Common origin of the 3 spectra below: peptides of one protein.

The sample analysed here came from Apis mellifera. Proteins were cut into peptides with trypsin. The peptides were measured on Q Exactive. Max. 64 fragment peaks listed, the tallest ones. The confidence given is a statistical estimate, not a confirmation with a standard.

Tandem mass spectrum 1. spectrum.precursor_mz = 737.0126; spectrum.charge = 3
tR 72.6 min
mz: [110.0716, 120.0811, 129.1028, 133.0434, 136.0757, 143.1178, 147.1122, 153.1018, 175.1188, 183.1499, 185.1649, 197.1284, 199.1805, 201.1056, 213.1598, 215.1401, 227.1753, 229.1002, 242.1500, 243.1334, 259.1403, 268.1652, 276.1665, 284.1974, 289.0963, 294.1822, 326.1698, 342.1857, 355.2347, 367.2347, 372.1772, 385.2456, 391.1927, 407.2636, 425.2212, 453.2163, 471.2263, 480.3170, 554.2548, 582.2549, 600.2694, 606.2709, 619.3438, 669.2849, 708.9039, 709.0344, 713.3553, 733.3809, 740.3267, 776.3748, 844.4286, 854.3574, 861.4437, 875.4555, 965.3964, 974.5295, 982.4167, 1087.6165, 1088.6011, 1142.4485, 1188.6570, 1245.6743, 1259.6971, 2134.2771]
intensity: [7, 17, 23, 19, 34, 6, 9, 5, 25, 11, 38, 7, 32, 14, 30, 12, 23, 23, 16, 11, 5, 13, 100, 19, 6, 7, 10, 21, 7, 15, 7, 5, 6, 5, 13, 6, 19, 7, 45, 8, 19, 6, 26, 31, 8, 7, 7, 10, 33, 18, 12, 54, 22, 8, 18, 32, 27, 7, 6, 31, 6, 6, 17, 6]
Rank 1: ILQPMIEELC(+57.02)QNADYDTR
Conf.: 99%
Other contenders: nothing close
Labelled peaks:
276.17,y2
854.36,y7
554.25,y4
136.08,imm Y
740.33,y6
199.18,a2
669.28,y5
1142.45,y9
982.42,y8
175.12,y1
227.18,b2
229.10,PM internal
342.19,PMI internal
600.27,PMIEE internal
471.23,PMIE internal
133.04,imm C(cam)
965.40,y8-NH3
242.15,LQ internal
201.11,PM-CO internal
215.14,IE-CO internal
243.13,IE internal
355.23,b3
713.36,PMIEEL internal
372.18,IEE internal
289.10,C(+57.02)Q internal
391.19,y3
259.14,y2-NH3
Likely also present: LVATILQNPDLFK (2+, m/z 736.43): y1 147.11, b2 213.16, b3 284.20, y2 294.18, b4 385.25, y3 407.26, y5 619.34, y7 861.44, y8 974.53, y9 1087.62, y10 1188.66, y11 1259.70

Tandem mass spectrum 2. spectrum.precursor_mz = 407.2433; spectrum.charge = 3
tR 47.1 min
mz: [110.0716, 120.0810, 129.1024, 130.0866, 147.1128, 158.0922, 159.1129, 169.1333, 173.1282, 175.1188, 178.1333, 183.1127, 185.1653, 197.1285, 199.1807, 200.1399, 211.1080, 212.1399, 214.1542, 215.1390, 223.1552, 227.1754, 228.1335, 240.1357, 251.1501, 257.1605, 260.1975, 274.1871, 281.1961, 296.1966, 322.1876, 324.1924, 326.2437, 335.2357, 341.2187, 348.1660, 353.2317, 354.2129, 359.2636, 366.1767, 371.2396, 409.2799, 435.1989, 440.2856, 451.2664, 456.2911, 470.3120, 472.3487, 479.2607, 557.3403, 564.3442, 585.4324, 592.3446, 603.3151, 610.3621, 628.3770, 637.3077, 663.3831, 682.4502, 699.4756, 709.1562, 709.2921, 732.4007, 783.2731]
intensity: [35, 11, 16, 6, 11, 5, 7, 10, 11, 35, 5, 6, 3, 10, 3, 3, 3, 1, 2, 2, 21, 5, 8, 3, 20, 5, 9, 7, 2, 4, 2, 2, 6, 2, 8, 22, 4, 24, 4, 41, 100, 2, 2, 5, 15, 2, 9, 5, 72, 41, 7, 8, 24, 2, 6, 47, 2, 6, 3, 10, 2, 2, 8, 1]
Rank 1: HIDLIASVPVR
Conf.: 99%
Other contenders: nothing close
Labelled peaks:
371.24,y3
479.26,b4
628.38,y6
557.34,y5
366.18,b3
110.07,imm H
175.12,y1
354.21,y3-NH3
592.34,b5
348.17,b3-H2O
223.16,a2
251.15,b2
451.27,a4
197.13,VP internal
169.13,VP-CO internal
470.31,y4
732.40,b7-H2O
274.19,y2
663.38,b6
610.36,y6-H2O
227.18,LI internal
158.09,y1-NH3
257.16,y2-NH3
296.20,VPV internal
353.23,y3-H2O
199.18,LI-CO internal
240.14,b4²⁺

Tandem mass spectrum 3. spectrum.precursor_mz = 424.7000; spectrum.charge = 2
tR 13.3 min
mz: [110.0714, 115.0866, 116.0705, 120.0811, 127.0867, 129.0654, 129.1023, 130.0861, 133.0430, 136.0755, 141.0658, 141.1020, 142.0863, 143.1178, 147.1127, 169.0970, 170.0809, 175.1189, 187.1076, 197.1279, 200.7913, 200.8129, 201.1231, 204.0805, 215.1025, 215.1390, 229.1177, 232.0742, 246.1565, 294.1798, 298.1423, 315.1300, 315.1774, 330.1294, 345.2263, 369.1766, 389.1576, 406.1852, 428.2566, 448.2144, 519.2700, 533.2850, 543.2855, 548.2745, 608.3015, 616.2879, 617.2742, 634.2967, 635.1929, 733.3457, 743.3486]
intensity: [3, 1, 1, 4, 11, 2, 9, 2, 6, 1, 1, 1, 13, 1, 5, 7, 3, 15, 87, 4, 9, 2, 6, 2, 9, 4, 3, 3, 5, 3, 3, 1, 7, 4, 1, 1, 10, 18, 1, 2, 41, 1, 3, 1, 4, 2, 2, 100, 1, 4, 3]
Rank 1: DVDLC(+57.02)AR
Conf.: 99%
Other contenders: nothing close
Labelled peaks:
634.30,y5
187.11,a2
519.27,y4
406.19,y3
175.12,y1
389.16,y3-NH3
215.10,b2
133.04,imm C(cam)
201.12,DL-CO internal
246.16,y2
330.13,b3
229.12,DL internal
232.07,C(+57.02)A internal
204.08,C(+57.02)A-CO internal
617.27,y5-NH3
616.29,y5-H2O

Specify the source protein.
Indole-3-acetaldehyde oxidase (LOC724933, A0A7M7IGD2).

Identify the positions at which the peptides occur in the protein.
HIDLIASVPVR (317-327), ILQPMIEELCQNADYDTR (929-946), DVDLCAR (1087-1093).

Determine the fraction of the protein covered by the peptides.
36 of 1270 residues covered (3%).